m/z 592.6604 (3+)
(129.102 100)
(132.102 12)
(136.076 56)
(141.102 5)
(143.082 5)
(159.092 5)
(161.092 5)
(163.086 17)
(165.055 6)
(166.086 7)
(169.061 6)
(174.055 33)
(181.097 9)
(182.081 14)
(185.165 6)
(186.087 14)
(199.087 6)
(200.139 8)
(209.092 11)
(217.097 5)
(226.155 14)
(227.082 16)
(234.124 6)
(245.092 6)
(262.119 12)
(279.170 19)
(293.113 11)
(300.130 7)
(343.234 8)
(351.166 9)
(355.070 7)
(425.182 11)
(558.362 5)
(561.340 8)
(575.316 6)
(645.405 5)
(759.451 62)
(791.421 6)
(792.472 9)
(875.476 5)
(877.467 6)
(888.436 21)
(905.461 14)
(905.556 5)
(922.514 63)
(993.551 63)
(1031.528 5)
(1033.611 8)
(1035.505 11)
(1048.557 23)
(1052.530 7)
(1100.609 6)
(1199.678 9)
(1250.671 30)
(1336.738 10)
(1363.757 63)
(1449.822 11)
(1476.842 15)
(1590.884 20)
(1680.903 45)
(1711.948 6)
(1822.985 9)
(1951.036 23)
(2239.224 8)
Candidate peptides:
* ANNILTDELFKRTIQ, 0.99
Mods: none
Chemical formula: C78H130N22O25
Share of listed intensity explained: 17%
Cleavages seen: 8 of 14
Protein match: Toll-like receptor 10 (TLR10, Q9BXR5)
Neutral mass: 1774.959 Da
Peak identities: b(2)-NH3 169.06, b(2) 186.09, b(3) 300.13, y(9)^2 575.32, y(5) 645.41, y(6) 792.47, y(7) 905.56, y(10) 1250.67, y(11) 1363.76, y(12) 1476.84, y(13) 1590.88

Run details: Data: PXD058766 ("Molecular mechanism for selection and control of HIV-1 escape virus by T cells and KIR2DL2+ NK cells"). The study's record names Homo sapiens and Human immunodeficiency virus 1. Experimental condition: strain: CD4.221-C*12:02; material: B lymphoblastoid cells; treatment: HIV-1 NL4-3 PolV472A infection; genotype: virus Pol V472A mutant; time: 3 days post infection; extract: HLA class I peptides (W6/32 immunoprecipitation); fraction: even fraction pool. There was no protease digestion in this experiment. Mass spectrometer: Q Exactive HF.